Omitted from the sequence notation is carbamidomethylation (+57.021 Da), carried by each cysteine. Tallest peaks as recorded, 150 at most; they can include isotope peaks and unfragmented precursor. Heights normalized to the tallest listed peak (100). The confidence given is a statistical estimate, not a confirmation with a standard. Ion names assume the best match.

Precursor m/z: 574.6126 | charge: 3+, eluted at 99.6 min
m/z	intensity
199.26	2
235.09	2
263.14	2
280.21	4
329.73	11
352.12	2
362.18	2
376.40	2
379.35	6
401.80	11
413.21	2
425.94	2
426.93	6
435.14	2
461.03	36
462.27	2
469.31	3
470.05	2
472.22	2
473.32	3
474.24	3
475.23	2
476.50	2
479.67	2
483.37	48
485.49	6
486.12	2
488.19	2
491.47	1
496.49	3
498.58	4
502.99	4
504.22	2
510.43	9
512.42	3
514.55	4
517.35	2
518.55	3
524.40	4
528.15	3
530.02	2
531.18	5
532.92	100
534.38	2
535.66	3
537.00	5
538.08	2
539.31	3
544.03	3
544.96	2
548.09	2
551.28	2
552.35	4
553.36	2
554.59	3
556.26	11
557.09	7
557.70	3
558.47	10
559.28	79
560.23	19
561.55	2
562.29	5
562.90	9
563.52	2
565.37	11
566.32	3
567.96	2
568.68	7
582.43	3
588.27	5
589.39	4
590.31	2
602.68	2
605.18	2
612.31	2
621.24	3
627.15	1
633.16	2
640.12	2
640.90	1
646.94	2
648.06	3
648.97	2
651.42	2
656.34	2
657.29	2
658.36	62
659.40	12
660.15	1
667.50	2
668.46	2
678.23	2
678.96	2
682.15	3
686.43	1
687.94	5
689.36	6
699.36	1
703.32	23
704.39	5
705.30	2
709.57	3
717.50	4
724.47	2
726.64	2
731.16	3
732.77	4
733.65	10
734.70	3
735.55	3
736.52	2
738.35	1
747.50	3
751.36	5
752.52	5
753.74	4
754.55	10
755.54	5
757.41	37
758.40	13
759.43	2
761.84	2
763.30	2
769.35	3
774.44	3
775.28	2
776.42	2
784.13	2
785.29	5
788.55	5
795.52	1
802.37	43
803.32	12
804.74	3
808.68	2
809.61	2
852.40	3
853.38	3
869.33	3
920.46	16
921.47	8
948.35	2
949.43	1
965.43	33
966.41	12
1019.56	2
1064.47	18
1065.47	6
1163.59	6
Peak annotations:
y5++: 329.73
b7++: 401.80
y7++: 461.03
b8++: 483.37
y8++: 510.43
b9++: 532.92
b5-H2O: 556.26
y4: 559.28
y4 isotope: 560.23
y5: 658.36
y5 isotope: 659.40
b6: 703.32
b6 isotope: 704.39
y6: 757.41
y6 isotope: 758.40
b7: 802.37
b7 isotope: 803.32
y7: 920.46
y7 isotope: 921.47
b8: 965.43
b8 isotope: 966.41
y8: 1019.56
b9: 1064.47
b9 isotope: 1065.47
b10: 1163.59
Leading candidate: LDCNAEVYVVPWEK
Probability: 0.99
Other candidates: -
Matched intensity: 62%
Peptide ends: one end was not made by the enzyme
Residues whose order the peaks leave open: L1-E6, P11-K14

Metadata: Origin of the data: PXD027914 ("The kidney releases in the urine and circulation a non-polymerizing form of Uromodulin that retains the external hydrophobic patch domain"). Source species: Homo sapiens. Experimental condition: method: Orbitrap Fusion Lumos, trypsin digest, CID. The protease used was trypsin. Fragmentation: CID. Fragment m/z values are accurate only to about 0.5.